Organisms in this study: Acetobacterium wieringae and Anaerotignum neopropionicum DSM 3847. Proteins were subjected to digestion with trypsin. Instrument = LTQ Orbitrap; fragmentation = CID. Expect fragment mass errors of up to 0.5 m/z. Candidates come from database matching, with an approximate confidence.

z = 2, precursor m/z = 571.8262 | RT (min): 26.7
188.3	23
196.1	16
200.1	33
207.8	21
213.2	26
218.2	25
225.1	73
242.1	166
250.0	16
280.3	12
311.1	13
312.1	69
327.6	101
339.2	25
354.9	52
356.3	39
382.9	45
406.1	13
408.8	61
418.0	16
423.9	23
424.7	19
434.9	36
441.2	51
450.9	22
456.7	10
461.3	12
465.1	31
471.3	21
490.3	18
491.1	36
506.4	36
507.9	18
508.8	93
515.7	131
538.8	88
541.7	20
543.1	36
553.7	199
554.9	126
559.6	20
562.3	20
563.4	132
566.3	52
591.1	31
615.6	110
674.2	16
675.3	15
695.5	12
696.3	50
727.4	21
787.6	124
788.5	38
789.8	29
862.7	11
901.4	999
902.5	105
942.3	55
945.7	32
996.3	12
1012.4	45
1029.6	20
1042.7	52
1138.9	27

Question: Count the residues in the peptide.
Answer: It contains 10 residues.

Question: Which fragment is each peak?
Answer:
218.2,y2
901.4,y8
1029.6,y9
515.7,y9(2+)
242.1,b2
200.1,y2-H2O
225.1,b2-NH3
566.3,b5-H2O
696.3,b6-NH3
441.2,a4
902.5,y8 iso1

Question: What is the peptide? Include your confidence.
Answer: IQLNDEVIAK (99%)

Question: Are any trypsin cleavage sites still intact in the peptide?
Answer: Zero missed sites.